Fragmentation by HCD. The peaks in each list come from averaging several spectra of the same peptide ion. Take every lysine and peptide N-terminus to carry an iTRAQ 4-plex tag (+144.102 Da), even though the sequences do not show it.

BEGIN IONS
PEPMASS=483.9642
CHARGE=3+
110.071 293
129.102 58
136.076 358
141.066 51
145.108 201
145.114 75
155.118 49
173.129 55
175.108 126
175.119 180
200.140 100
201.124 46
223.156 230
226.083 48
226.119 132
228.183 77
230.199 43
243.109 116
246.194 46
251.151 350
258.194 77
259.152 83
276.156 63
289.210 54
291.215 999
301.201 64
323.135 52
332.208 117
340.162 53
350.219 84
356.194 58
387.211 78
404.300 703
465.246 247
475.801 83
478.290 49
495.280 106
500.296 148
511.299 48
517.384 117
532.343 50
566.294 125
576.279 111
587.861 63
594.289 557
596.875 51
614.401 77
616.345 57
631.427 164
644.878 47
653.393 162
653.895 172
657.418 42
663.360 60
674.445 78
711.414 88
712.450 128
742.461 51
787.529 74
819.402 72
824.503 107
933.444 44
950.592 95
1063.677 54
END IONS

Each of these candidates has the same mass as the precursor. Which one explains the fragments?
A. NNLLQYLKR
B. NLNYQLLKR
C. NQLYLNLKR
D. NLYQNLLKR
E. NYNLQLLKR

Selected: C, NQLYLNLKR.

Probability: 99%
Annotated peaks:
* 136.076 = imm. Y
* 145.108 = whole tag
* 175.119 = y1
* 259.152 = b1
* 387.211 = b2
* 475.801 = y6 2+
* 478.290 = precursor-NH3 3+
* 500.296 = b3
* 532.343 = y7 2+
* 587.861 = y8-NH3 2+
* 657.418 = y4-NH3
* 663.360 = b4
* 674.445 = y4
* 787.529 = y5
* 950.592 = y6
* 1063.677 = y7